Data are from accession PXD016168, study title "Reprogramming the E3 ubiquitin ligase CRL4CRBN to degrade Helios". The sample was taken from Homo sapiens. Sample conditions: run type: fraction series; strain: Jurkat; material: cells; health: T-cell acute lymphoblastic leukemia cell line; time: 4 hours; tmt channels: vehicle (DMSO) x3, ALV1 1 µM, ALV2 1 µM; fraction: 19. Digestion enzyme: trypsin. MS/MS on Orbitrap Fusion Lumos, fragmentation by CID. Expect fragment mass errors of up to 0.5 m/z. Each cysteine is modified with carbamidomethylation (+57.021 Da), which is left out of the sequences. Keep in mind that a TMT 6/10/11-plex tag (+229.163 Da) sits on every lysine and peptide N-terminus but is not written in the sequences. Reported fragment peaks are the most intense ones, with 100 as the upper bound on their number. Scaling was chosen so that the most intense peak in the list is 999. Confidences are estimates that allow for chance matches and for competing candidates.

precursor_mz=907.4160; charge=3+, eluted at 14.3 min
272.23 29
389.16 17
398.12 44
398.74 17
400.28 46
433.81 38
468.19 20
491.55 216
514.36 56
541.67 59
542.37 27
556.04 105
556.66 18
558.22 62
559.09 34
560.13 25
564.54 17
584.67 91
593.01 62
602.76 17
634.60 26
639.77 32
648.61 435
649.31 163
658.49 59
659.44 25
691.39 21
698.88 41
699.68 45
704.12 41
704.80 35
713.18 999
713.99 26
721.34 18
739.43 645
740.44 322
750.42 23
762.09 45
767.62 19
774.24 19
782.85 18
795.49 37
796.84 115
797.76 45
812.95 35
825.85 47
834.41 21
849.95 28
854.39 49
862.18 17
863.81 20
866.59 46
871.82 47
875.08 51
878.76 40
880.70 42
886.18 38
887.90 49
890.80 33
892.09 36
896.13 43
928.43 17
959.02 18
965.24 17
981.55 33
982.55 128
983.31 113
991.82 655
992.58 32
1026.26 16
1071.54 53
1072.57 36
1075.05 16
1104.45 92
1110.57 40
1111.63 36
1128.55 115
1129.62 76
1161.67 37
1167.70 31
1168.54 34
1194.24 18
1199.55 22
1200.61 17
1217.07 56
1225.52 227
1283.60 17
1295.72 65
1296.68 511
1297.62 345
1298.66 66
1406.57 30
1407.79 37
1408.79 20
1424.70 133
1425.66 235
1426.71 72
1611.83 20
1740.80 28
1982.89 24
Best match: AVGGGSHADEGQEPAGCGDPQGGQPR
Match confidence: 99%
Other possibilities: none found
Monoisotopic mass: 2719.2208 Da | Bonds covered: 14 of 25 | From protein: Protein KRBA1 (KRBA1, A5PL33) | Protein positions: 31-56 | Protein's organism: Homo sapiens | Observed mass: 2719.226 Da
Fragment matches:
ion	m/z
y2	272.23
y7	739.43
y8	854.39
y10	1071.54
y11	1128.55
y12	1199.55
y13	1296.68
y14	1425.66
b6	658.49
b7	795.49
b8	866.59
b8^2	433.81
b9	981.55
b9^2	491.55
b10^2	556.04
b11	1167.70
b11^2	584.67
b12	1295.72
b13	1424.70
b19^2	991.82
b24^2	1225.52
b19-H2O^2	982.55
b12^2 or y13^2	648.61
b13^2 or y14^2	713.18
b15^2 or y16-H2O^2	796.84
y22^2 or b21^2	1104.45
b6 iso1	659.44
y7 iso1	740.44
y10 iso1	1072.57
y11 iso1	1129.62
y12 iso1	1200.61
y13 iso1	1297.62
y14 iso1	1426.71